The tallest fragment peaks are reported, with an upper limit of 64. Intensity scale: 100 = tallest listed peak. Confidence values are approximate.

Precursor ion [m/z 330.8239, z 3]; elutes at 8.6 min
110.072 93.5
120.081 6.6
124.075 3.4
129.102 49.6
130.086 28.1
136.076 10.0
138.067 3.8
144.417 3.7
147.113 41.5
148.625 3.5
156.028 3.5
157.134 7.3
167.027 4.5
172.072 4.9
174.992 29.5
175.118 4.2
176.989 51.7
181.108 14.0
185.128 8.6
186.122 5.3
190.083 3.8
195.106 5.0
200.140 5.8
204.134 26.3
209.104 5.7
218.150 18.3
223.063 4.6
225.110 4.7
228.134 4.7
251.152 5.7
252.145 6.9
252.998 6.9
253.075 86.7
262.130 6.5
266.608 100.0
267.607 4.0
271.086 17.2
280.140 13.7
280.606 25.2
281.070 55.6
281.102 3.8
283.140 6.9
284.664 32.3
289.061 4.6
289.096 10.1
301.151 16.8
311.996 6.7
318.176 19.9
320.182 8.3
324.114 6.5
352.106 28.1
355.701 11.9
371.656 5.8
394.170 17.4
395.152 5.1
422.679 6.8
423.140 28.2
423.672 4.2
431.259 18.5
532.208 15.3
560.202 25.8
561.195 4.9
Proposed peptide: C[+39.9949]HAAHLNGK (confidence 0.75)
Measured neutral mass: 989.450 Da
Fragment ions: imm(H) = 110.07; y1-H2O+ = 129.10; y1-NH3+ = 130.09; y1+ = 147.11; int(NG) = 172.07; int(HA-CO) = 181.11; y2-H2O+ = 186.12; int(LN-CO) = 200.14; y2+ = 204.13; int(HA) = 209.10; int(LN) = 228.13; int(HL) = 251.15; a2+ = 253.08; int(HAA) = 280.14; b5++ = 280.61; b2+ = 281.07; y5++ = 284.66; y3-NH3+ = 301.15; y3+ = 318.18; y6++ = 320.18; a3+ = 324.11; b3+ = 352.11; y7++ = 355.70; b7++ = 394.17; a4+ = 395.15; b8++ = 422.68; b4+ = 423.14; y4+ = 431.26; a5+ = 532.21; b5+ = 560.20

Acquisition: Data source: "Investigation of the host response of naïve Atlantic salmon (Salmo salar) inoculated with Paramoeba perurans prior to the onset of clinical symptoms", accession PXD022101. Organism of origin: Salmo salar. Recorded for this sample: material: blood serum. Proteolysis was carried out with trypsin. Instrument = Q Exactive; fragmentation = HCD.